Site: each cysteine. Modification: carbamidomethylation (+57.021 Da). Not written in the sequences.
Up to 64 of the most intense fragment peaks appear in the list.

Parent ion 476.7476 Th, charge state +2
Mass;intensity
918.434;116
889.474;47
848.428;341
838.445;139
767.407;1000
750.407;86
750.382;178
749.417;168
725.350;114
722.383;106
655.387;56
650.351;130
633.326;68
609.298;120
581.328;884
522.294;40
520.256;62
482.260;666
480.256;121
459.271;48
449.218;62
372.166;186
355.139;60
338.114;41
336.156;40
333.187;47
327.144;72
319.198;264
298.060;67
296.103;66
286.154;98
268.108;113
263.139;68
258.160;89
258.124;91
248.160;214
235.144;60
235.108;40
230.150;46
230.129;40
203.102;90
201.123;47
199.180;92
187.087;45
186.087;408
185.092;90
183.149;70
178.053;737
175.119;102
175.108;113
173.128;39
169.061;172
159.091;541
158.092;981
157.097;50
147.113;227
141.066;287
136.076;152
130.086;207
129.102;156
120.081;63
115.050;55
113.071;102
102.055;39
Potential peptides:
* NAWVYATK [near certain, 99%]
Modifications: none
Elemental formula: C45H65N11O12
Precursor mass error: -0.8 ppm
Share of listed intensity explained: 64%
Backbone bonds with an ion: 7 of 7
Observed mass: 951.481 Da
Ion assignments: 147.113 y1 +K, 248.160 y2 +T, 319.198 y3 +A, 482.260 y4 +Y, 581.328 y5 +V, 767.407 y6 +W, 838.445 y7 +A, 186.087 b2 +NA, 372.166 b3 +W, 129.102 y1-H2O, 130.086 y1-NH3, 230.150 y2-H2O, 750.382 y6-NH3, 169.061 b2-NH3, 355.139 b3-NH3, 158.092 a2, 230.129 int AW-CO, 235.108 int YA, 235.144 int VY-CO, 258.124 int AW, 258.160 int WV-CO, 263.139 int VY, 286.154 int WV, 336.156 int YAT, 449.218 int WVY, 520.256 int AWVY, 136.076 immonium Y, 159.091 immonium W

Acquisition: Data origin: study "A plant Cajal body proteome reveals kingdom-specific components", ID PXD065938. Species of origin: Nicotiana benthamiana. Sample details: material: leaf nuclear fractions and isolated Cajal bodies; extract: fluorescence-activated sorted nuclei and particles, crosslink reversed; method: label-free, Orbitrap Exploris 480, top20 HCD; pooled peak list. Proteins were cut into peptides with trypsin. Peaks come from MaxQuant's processed lists, in which most multiply charged fragments are given as 1+.